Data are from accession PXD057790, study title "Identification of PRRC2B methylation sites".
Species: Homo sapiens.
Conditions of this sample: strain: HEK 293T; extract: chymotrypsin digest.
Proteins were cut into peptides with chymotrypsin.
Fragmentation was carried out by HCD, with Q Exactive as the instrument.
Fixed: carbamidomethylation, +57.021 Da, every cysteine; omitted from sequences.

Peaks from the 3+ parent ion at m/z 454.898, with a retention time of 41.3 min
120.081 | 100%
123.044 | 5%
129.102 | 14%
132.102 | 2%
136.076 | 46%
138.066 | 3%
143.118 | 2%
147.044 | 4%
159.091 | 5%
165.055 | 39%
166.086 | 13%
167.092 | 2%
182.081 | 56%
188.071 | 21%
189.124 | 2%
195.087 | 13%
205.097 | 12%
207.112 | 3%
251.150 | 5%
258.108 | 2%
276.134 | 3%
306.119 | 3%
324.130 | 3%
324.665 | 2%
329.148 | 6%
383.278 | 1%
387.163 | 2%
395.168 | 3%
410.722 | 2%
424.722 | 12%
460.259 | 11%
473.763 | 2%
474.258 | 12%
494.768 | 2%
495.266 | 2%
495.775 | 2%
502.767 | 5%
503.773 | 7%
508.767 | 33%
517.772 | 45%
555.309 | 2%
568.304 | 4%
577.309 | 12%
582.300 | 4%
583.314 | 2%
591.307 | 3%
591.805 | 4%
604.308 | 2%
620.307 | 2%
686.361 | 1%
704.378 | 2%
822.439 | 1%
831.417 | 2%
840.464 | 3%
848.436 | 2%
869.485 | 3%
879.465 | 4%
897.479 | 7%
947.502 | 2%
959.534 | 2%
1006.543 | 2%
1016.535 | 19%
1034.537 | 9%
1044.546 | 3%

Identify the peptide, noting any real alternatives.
{"HGEAPRISVSFY": "confident, 99%"}

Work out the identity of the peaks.
120.081 (immonium F) | 136.076 (immonium Y) | 167.092 (a2) | 182.081 (y1) | 195.087 (b2) | 258.108 (GEA internal) | 306.119 (b3-H2O) | 324.130 (b3) | 324.665 (b6++) | 329.148 (y2) | 395.168 (b4) | 424.722 (b8++) | 474.258 (b9++) | 508.767 (b10-H2O++) | 517.772 (b10++) | 582.300 (b11-H2O++) | 591.307 (b11++) | 591.805 (b11++ iso1) | 604.308 (y11-H2O++) | 831.417 (b8-NH3) | 848.436 (b8) | 947.502 (b9) | 1006.543 (a10) | 1016.535 (b10-H2O) | 1034.537 (b10)

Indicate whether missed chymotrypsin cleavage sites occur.
The peptide has 1, after F11.

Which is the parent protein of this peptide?
Eukaryotic translation initiation factor 3 subunit B (EIF3B, P55884), residues 581 to 592.

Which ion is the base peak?
The peak at m/z 120.081 is the ion immonium F, which here means the immonium ion of phenylalanine.

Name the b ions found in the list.
b2, b3, b4, b6, b8, b9, b10 and b11.